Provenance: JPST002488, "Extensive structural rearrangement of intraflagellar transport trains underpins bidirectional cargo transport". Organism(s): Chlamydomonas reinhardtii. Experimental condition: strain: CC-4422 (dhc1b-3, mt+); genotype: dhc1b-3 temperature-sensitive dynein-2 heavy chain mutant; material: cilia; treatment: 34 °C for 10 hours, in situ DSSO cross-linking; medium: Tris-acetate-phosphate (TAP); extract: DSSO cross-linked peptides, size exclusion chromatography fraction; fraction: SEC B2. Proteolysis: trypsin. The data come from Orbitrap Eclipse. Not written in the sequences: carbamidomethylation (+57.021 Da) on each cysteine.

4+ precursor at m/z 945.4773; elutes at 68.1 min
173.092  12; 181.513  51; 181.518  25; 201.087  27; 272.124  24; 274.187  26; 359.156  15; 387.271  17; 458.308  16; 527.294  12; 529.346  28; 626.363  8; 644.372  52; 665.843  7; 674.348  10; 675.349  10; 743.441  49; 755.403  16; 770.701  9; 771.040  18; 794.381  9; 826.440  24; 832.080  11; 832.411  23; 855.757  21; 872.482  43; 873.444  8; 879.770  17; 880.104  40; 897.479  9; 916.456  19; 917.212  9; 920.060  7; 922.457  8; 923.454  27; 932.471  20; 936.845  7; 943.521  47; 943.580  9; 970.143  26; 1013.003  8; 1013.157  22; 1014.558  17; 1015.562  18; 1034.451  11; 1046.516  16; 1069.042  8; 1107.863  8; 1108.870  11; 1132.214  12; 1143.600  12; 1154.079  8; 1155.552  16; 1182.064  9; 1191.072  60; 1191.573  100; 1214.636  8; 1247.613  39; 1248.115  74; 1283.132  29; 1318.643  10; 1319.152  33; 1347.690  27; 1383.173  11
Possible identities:
  ATGEPVDLHSLAGVPAADAAHEEAALAAEAAEVDAALRV, probability 0.90
Formula: C162H260N46O58 | Calculated mass: 3777.8810 Da | Precursor error: -0.2 ppm | Bonds covered: 18 of 38 | Protein: ADP-ribosylglycohydrolase (CHLRE_16g674700v5, A0A2K3CVH3) | Protein positions: 341-379 | Organism: Chlamydomonas reinhardtii | Precursor neutral mass: 3777.880 Da | Stretches of unproven order: A1-T2, G3-E4, P5-V14, P15-A20, H21-A24, R38-V39
Assignments:
mz,ion
274.19,y2
387.27,y3
458.31,y4
529.35,y5
644.37,y6
743.44,y7
872.48,y8
943.52,y9
1014.56,y10
1143.60,y11
1214.64,y12
173.09,b2
359.16,b4
1347.69,b14
674.35,b14 2+
922.46,b20 2+
1155.55,b24 2+
770.70,b24 3+
1191.07,b25 2+
794.38,b25 3+
1247.61,b26 2+
832.08,b26 3+
1283.13,b27 2+
855.76,b27 3+
1318.64,b28 2+
1383.17,b29 2+
1107.86,b35 3+
626.36,y6-H2O
826.44,y17-H2O 2+
1046.52,b22-H2O 2+
1182.06,b25-H2O 2+
201.09,internal EA
272.12,internal EAA
771.04,b24 3+ 13C
832.41,b26 3+ 13C
1015.56,y10 13C
1191.57,b25 2+ 13C
1248.12,b26 2+ 13C